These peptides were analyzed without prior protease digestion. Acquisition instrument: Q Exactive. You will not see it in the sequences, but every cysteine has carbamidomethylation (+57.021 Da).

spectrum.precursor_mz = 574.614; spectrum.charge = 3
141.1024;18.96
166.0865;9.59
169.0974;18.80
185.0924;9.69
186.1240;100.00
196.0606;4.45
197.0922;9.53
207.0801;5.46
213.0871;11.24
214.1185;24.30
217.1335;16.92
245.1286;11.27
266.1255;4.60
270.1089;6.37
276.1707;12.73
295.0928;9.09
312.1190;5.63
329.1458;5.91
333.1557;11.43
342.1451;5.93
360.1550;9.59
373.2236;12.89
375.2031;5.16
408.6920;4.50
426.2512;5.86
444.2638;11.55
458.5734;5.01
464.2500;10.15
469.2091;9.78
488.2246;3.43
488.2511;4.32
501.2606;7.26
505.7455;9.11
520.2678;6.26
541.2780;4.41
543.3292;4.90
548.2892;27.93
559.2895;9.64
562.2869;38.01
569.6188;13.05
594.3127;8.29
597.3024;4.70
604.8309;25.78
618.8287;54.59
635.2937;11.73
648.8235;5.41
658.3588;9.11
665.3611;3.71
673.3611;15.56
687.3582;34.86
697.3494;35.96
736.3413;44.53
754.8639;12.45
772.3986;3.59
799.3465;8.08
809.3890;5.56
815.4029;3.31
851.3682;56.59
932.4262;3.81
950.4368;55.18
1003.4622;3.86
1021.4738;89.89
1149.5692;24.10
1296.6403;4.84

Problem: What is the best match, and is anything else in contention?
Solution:
#1 NVDPFKAVDTNRASMG [0.99]

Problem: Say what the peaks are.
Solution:
207.0801,y2
635.2937,y6
736.3413,y7
851.3682,y8
950.4368,y9
1021.4738,y10
1149.5692,y11
1296.6403,y12
648.8235,y12^2+
697.3494,y13^2+
754.8639,y14^2+
214.1185,b2
329.1458,b3
772.3986,b7
932.4262,y9-H2O
1003.4622,y10-H2O
197.0922,b2-NH3
312.1190,b3-NH3
186.1240,a2
185.0924,int DP-CO
213.0871,int DP
217.1335,int PF-CO
245.1286,int PF
276.1707,int FK
360.1550,int DPF
373.2236,int PFK
444.2638,int PFKA
488.2511,int DPFK
543.3292,int PFKAV
658.3588,int PFKAVD